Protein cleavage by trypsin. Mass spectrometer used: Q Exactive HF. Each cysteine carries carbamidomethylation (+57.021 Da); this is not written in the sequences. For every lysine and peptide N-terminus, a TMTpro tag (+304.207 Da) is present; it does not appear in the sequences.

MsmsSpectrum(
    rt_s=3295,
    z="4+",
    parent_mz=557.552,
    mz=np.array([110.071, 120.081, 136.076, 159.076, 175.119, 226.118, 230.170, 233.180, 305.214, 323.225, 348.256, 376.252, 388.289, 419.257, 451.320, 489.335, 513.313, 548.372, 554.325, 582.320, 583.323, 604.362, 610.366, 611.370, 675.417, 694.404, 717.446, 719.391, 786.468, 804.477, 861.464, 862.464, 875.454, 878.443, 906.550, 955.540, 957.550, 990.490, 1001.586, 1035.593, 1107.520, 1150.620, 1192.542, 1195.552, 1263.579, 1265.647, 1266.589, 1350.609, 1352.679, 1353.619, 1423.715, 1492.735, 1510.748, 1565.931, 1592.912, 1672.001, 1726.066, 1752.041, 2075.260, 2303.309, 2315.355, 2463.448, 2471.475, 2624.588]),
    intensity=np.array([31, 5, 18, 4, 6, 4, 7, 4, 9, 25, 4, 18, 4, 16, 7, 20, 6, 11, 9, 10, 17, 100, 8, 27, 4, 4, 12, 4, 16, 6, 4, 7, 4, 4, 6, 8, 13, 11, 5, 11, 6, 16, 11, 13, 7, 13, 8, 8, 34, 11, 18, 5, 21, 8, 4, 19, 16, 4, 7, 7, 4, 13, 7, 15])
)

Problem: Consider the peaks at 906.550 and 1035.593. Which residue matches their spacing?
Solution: With a residue mass of 129.043, glutamate (E) matches the gap of 129.043.

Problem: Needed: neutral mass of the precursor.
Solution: Computed: 2226.179 Da. Method: (m/z − 1.00728) × 4.

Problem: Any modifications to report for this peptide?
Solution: No, nothing to report.

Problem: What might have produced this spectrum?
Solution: ALDISASDDEMARPK
Posterior probability: 0.99

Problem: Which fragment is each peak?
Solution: 604.362 -> b3+, 1352.679 -> y9+, 1510.748 -> y11+, 489.335 -> b2+, 1423.715 -> y10+, 376.252 -> b1+, 786.468 -> b5-H2O+, 1150.620 -> y7+, 1265.647 -> y8+, 717.446 -> b4+, 1035.593 -> y6+, 548.372 -> y2+, 305.214 -> tag ion, 451.320 -> y1+, 804.477 -> b5+, 906.550 -> y5+, 1492.735 -> y11-H2O+, 159.076 -> int. SA, 348.256 -> a1+

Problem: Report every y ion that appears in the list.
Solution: y1, y2, y5, y6, y7, y8, y9, y10 and y11.

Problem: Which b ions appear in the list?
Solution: b1, b2, b3, b4 and b5.

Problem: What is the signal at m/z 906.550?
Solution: You are looking at y5+ at m/z 906.550, which corresponds to the last 5 residues (MARPK), charge 1+.